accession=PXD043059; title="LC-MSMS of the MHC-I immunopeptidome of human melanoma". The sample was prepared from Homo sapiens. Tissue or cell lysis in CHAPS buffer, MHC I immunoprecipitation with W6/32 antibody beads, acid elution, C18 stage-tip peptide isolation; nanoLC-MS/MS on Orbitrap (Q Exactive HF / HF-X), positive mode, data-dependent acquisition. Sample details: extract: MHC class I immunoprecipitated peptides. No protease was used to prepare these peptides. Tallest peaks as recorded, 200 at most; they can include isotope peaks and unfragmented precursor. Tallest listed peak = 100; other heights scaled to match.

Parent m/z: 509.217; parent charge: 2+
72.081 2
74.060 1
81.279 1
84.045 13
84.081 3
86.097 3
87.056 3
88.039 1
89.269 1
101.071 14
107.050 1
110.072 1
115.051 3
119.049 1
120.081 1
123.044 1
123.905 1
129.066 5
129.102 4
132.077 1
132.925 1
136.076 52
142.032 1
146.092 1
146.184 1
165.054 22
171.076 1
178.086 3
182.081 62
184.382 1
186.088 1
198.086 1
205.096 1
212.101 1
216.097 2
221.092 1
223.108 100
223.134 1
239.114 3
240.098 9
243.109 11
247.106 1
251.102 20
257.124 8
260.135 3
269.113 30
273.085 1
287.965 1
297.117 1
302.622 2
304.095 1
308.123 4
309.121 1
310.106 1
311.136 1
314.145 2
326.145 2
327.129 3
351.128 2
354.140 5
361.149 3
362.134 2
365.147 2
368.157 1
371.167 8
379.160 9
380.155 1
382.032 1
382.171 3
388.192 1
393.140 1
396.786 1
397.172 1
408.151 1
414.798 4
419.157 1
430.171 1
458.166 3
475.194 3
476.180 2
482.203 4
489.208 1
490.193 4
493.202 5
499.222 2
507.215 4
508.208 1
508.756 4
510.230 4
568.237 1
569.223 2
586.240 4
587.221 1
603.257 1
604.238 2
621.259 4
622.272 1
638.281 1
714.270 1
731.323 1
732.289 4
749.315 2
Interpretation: SYGGQQQSY (80%); YSQNQQSY (20%)
More than one peptide fits the precursor and some of the fragments.
Measured neutral mass: 1016.419 Da
What each peak is, assuming the first:
84.045 Imm-Q-NH3
87.056 internal GG-CO
101.071 Imm-Q
115.051 internal GG
136.076 Imm-Y
182.081 y1
186.088 internal GQ
198.086 internal QS-H2O
216.097 internal QS
221.092 internal YG
223.108 a2
243.109 internal GGQ
251.102 b2
257.124 internal QQ
269.113 y2
308.123 b3
314.145 internal GQQ
365.147 b4
371.167 internal GGQQ
379.160 y3-H2O
397.172 y3
475.194 b5-H2O
476.180 b5-NH3
493.202 b5
507.215 y4-H2O
603.257 b6-H2O
604.238 b6-NH3
621.259 b6
732.289 b7-NH3
749.315 b7